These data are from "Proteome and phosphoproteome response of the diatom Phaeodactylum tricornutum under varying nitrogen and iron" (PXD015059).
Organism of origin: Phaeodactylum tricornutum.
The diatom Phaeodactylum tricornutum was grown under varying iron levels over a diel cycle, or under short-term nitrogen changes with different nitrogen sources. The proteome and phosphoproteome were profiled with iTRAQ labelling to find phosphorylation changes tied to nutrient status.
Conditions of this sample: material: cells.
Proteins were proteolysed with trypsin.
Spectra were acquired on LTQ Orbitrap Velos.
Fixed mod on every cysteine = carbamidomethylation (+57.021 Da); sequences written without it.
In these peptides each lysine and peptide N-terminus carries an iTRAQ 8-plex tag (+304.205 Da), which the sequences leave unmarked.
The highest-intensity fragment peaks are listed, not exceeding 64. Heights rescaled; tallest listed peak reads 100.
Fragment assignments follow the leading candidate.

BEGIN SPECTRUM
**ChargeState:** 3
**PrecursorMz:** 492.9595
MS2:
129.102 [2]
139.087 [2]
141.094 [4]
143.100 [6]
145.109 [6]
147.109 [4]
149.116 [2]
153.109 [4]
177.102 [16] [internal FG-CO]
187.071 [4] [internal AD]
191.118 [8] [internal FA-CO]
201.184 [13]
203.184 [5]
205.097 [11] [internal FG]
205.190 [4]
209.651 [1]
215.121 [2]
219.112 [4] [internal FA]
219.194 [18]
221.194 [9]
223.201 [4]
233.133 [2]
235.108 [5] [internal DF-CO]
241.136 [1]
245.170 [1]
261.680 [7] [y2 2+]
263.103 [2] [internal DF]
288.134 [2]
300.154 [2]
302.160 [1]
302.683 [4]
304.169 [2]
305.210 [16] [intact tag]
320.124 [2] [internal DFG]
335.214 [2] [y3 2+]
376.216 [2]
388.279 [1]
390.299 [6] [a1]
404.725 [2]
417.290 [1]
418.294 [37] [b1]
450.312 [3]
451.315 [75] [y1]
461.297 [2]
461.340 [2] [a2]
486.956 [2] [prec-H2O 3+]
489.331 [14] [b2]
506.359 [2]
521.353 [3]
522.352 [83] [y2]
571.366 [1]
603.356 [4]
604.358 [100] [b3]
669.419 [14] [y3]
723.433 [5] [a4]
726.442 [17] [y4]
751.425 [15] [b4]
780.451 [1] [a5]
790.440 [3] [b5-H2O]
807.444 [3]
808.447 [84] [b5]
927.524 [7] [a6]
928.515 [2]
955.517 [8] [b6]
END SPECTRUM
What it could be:
#1 IADFGFAK | 0.95
Mass error: -2.1 ppm; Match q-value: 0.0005; Order taken from the database: none